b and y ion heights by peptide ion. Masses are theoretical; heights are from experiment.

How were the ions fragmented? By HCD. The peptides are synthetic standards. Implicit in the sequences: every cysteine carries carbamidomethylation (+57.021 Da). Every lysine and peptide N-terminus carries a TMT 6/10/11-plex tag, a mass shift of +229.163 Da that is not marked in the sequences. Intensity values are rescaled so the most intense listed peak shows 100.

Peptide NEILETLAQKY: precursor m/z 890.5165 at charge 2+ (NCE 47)
344.213 36 b1,
473.256 100 b2,
539.339 12 y2,
586.340 43 b3,
667.398 5 y3,
699.424 21 b4,
738.435 6 y4,
828.466 22 b5,
851.519 2 y5,
929.514 8 b6,
952.567 2 y6,
1042.598 2 b7,
1081.609 1 y7,
1113.635 1 b8

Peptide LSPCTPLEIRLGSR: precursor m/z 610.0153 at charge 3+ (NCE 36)
175.119 40 y1,
262.151 3 y2,
294.682 3 y5^2+,
319.172 9 y3,
343.254 37 b1,
351.224 100 y6^2+,
415.746 2 y7^2+,
430.286 54 b2,
432.257 24 y4,
472.288 2 y8^2+,
520.814 18 y9^2+,
527.339 2 b3,
571.338 19 y10^2+,
588.358 34 y5,
651.353 5 y11^2+,
687.370 27 b4,
698.895 8 b10^2+,
699.880 58 y12^2+,
701.442 11 y6,
743.396 66 y13^2+,
783.947 4 b12^2+,
788.417 47 b5,
827.463 26 b13^2+,
830.484 4 y7,
998.554 9 b7,
1040.621 11 y9,
1127.597 22 b8,
1240.681 2 b9,
1398.752 2 y12

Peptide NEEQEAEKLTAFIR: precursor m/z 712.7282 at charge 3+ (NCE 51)
175.119 100 y1,
288.203 11 y2,
344.213 57 b1,
435.271 9 y3,
473.256 67 b2,
506.309 15 y4,
602.298 63 b3,
607.356 13 y5,
708.872 11 b8^2+,
720.440 10 y6,
730.357 34 b4,
765.414 3 b9^2+,
815.938 1 b10^2+,
859.399 34 b5,
930.437 17 b6,
1059.479 16 b7

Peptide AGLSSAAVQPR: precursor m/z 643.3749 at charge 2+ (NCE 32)
175.119 13 y1,
272.172 30 y2,
301.207 36 b1,
358.229 24 b2,
400.230 7 y3,
471.313 31 b3,
499.299 6 y4,
558.345 18 b4,
570.336 8 y5,
641.373 12 y6,
645.377 25 b5,
716.414 42 b6,
728.405 22 y7,
787.451 100 b7,
815.437 52 y8,
886.520 71 b8,
928.521 13 y9,
985.543 67 y10,
1014.578 60 b9,
1111.631 10 b10

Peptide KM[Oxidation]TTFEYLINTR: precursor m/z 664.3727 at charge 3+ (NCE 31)
175.119 54 y1,
276.167 10 y2,
294.218 28 b1^2+,
367.735 15 b2^2+,
390.210 15 y3,
418.259 20 b3^2+,
468.783 33 b4^2+,
503.294 35 y4,
542.317 17 b5^2+,
606.839 69 b6^2+,
616.378 24 y5,
688.370 81 b7^2+,
744.912 100 b8^2+,
779.441 66 y6,
801.454 38 b9^2+,
858.476 24 b10^2+,
908.484 38 y7,
909.000 11 b11^2+,
1055.552 63 y8,
1156.600 60 y9,
1257.647 25 y10